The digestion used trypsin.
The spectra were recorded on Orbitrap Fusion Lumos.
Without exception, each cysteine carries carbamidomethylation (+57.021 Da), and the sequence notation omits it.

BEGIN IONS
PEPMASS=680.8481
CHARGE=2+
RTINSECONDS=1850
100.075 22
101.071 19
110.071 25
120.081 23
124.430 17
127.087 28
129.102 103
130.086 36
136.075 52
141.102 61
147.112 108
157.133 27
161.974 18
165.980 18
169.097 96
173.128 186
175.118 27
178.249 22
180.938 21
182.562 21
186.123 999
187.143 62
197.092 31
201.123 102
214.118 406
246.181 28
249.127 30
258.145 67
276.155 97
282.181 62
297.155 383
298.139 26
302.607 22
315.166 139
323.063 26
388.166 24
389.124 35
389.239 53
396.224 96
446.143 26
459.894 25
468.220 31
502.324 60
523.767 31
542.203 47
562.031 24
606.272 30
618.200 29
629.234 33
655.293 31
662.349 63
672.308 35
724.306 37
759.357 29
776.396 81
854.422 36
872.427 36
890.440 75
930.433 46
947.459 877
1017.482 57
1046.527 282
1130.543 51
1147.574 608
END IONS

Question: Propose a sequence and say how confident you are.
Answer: NVTVGNNCLIEK
Confidence in the match: 99%

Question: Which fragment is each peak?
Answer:
- y1-H2O, 129.102
- y1-NH3, 130.086
- y1, 147.112
- internal-VT-CO, 173.128
- a2, 186.123
- b2-NH3, 197.092
- internal-VT, 201.123
- b2, 214.118
- y2-H2O, 258.145
- y2, 276.155
- b3-H2O, 297.155
- b3-NH3, 298.139
- b3, 315.166
- internal-NCL, 388.166
- internal-NNC, 389.124
- y3, 389.239
- b4-H2O, 396.224
- internal-GNNC, 446.143
- y4, 502.324
- y9^2, 523.767
- y5, 662.349
- y6, 776.396
- y7-H2O, 872.427
- y7, 890.440
- y8-NH3, 930.433
- y8, 947.459
- y9, 1046.527
- y10-NH3, 1130.543
- y10, 1147.574